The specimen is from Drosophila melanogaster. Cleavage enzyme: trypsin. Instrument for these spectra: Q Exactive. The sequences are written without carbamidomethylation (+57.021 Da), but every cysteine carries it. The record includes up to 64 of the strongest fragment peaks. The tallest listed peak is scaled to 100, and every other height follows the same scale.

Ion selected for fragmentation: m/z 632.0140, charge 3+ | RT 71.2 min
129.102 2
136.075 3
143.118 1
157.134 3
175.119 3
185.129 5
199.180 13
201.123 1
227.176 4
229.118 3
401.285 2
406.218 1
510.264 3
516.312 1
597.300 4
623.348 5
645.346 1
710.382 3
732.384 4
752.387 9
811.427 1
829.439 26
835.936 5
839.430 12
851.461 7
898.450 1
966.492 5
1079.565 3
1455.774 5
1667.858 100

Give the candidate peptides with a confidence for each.
LLPDRIDIEPSEDIIR (firm, 98%)

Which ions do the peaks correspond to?
y14 at 1667.858 | y7 at 829.439 | a2 at 199.180 | b15-H2O++ at 851.461 | y12 at 1455.774 | b2 at 227.176 | int. PDRID at 597.300 | y6 at 732.384 | y1 at 175.119 | int. PDRIDI at 710.382 | int. ID at 229.118 | y3 at 401.285 | y5 at 645.346 | y7-H2O at 811.427 | y4 at 516.312 | y7-H2O++ at 406.218 | int. ID-CO at 201.123
Looks chimeric with: LALDVEIATYR, charge 2, m/z 632.35; its peaks: b2 at 185.129 | y4 at 510.264 | y5 at 623.348 | y6 at 752.387 | y8 at 966.492 | y9 at 1079.565